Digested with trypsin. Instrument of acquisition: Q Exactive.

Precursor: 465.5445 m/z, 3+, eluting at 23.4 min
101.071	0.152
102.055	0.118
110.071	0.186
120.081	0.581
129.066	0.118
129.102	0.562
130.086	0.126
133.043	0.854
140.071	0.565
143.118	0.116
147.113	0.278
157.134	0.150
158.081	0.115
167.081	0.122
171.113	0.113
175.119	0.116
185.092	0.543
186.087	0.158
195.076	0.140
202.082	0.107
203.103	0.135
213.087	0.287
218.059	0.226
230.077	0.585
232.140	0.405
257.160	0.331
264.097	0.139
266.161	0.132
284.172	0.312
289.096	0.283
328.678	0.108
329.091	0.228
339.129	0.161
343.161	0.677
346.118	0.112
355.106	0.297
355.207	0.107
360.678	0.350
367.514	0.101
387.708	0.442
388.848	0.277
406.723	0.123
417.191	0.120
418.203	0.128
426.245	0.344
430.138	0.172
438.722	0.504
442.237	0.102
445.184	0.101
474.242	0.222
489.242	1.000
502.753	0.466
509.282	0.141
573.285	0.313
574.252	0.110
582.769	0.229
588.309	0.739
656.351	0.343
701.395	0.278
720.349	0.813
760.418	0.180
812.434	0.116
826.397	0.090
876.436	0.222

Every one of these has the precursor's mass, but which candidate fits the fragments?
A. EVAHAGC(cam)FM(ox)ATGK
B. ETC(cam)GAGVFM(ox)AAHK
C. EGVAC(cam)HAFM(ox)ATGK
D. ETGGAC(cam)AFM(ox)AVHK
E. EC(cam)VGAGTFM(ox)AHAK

Option B. b and y ions matched in the spectrum: 1 for A, 12 for B, 1 for C, 3 for D and 6 for E.

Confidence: confident
Peak identities:
  102.055 a1
  110.071 Imm-H
  120.081 Imm-F
  129.102 y1-H2O
  130.086 y1-NH3
  133.043 Imm-C(cam)
  147.113 y1
  186.087 int GAG
  203.103 a2
  213.087 b2-H2O
  266.161 y2-H2O
  284.172 y2
  289.096 int C(cam)GA
  328.678 y6-CH4SO^2
  346.118 int C(cam)GAG
  355.207 y3
  360.678 y6^2
  388.848 y11^3
  406.723 y8-CH4SO^2
  426.245 y4
  430.138 b4-H2O
  438.722 y8^2
  474.242 y9^2
  502.753 y10^2
  509.282 y5-CH4SO
  573.285 y5
  574.252 y11-NH3^2
  582.769 y11^2
  656.351 y6-CH4SO
  720.349 y6
  876.436 y8